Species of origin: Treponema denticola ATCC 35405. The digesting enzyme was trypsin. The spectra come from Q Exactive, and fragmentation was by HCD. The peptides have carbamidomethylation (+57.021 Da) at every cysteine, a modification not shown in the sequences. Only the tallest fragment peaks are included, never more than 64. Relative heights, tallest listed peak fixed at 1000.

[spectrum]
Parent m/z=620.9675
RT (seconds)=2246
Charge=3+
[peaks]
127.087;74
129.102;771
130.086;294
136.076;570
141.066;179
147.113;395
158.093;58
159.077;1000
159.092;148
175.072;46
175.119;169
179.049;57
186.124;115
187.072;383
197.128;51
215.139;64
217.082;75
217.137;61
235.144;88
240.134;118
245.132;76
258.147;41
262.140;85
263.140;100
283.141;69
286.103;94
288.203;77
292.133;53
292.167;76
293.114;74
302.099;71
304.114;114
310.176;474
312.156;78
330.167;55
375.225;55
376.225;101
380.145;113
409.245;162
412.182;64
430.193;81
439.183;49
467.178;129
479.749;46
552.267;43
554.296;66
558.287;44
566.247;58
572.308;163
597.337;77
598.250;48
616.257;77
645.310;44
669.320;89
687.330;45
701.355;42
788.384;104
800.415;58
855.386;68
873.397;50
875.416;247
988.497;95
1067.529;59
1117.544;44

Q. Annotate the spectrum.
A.
m/z 147.113: y1+ +K
m/z 310.176: y2+ +Y
m/z 409.245: y3+ +V
m/z 572.308: y4+ +Y
m/z 701.355: y5+ +E
m/z 788.384: y6+ +S
m/z 875.416: y7+ +S
m/z 988.497: y8+ +I
m/z 1117.544: y9+ +E
m/z 187.072: b2+ +DA
m/z 302.099: b3+ +D
m/z 616.257: b6+ +GKE
m/z 873.397: b8+ +KE
m/z 129.102: y1-H2O+
m/z 130.086: y1-NH3+
m/z 292.167: y2-H2O+
m/z 554.296: y4-H2O+
m/z 598.250: b6-H2O+
m/z 855.386: b8-H2O+
m/z 159.077: a2+
m/z 175.072: internal-SS
m/z 186.124: internal-GK
m/z 217.082: internal-SE
m/z 235.144: internal-YV-CO
m/z 240.134: internal-KE-H2O
m/z 258.147: internal-KE
m/z 263.140: internal-YV
m/z 286.103: internal-SSE-H2O
m/z 293.114: internal-EY
m/z 304.114: internal-SSE
m/z 312.156: internal-EIS-H2O
m/z 330.167: internal-EIS
m/z 380.145: internal-SEY
m/z 430.193: internal-DGKE
m/z 467.178: internal-SSEY
m/z 136.076: Imm-Y

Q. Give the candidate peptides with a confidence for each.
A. DADGKEKEISSEYVYK (secure, 99%)

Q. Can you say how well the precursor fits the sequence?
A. +1.0 ppm, based on a calculated m/z of 620.9669.

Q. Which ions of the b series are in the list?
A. b2, b3, b6 and b8.

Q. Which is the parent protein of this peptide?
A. Hemin-binding protein B (hbpB, Q73L11), residues 109 to 124.